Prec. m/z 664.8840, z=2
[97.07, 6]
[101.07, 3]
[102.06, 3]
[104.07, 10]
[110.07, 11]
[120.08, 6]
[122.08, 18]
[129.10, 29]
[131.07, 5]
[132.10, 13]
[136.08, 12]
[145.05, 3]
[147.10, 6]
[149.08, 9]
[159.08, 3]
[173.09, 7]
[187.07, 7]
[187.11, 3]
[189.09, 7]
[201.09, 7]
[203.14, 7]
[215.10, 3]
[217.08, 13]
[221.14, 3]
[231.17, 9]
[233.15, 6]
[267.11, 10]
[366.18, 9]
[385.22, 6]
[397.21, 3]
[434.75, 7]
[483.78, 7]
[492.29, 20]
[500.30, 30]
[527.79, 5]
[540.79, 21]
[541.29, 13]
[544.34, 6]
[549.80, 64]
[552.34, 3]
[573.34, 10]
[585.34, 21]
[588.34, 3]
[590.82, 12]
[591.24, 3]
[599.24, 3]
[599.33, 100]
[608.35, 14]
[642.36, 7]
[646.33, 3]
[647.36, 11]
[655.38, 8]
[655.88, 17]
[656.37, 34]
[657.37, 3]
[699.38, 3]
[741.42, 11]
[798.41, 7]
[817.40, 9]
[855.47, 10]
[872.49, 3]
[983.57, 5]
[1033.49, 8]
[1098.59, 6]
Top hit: KEREVVNKDVL (confidence 0.99)
Calculated monoisotopic mass: 1327.7460 Da
Bonds covered: 6 of 10
Protein: DNA replication licensing factor MCM7 (MCM7, P33993)
Position in protein: 89-99
Neutral mass: 1327.753 Da
Fragment ions: 599.33 b10++; 549.80 b9++; 656.37 precursor-NH3++; 540.79 b9-H2O++; 492.29 b8++; 655.88 precursor-H2O++; 541.29 b9-NH3++; 132.10 y1+; 590.82 b10-NH3++; 741.42 b6+; 855.47 b7+; 231.17 y2+; 642.36 b5+; 483.78 b8-NH3++; 1098.59 b9+; 385.22 int. REV; 983.57 b8+; 215.10 int. DV; 187.11 int. DV-CO; 102.06 immonium E; 588.34 y5+

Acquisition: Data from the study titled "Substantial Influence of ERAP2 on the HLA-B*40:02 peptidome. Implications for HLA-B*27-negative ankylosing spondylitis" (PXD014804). Species sampled: Homo sapiens. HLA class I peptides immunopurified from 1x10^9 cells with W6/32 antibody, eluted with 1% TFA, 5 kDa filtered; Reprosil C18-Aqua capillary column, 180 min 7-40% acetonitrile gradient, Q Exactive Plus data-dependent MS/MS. Sample details: strain: HMy2.C1R transfected with HLA-B*40:02; material: B lymphoblastoid cells; extract: HLA class I-bound peptides (W6/32 immunoaffinity, acid elution). Enzyme field: none; sample not digested. Fragmentation by HCD.